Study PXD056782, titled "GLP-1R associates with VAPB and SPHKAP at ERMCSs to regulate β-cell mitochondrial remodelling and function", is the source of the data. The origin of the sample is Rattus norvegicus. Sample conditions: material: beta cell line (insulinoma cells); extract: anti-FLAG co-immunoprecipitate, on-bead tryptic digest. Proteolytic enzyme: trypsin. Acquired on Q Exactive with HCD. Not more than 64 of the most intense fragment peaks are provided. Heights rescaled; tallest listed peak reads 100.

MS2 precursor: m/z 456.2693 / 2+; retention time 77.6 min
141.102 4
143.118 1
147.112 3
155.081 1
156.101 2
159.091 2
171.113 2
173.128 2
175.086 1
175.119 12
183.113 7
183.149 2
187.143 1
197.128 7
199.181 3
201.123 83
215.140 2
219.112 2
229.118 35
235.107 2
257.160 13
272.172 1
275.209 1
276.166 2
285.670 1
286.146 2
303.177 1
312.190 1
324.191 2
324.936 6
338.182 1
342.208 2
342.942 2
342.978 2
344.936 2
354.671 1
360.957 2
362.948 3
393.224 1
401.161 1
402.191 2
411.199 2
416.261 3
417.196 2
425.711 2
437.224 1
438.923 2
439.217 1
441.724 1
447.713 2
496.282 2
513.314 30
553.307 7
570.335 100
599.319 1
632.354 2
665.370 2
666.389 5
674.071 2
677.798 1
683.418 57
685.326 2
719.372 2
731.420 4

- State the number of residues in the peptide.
  A total of 8 residues.

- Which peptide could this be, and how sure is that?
  #1 DLLGPLQR: 0.99

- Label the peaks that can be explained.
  {"570.335": "y5", "201.123": "a2", "683.418": "y6", "229.118": "b2", "513.314": "y4", "257.160": "y4^2", "175.119": "y1", "553.307": "y5-NH3", "666.389": "y6-NH3", "416.261": "y3", "171.113": "LG internal", "324.191": "b3-H2O", "285.670": "y5^2", "143.118": "LG-CO internal", "303.177": "y2", "155.081": "GP internal"}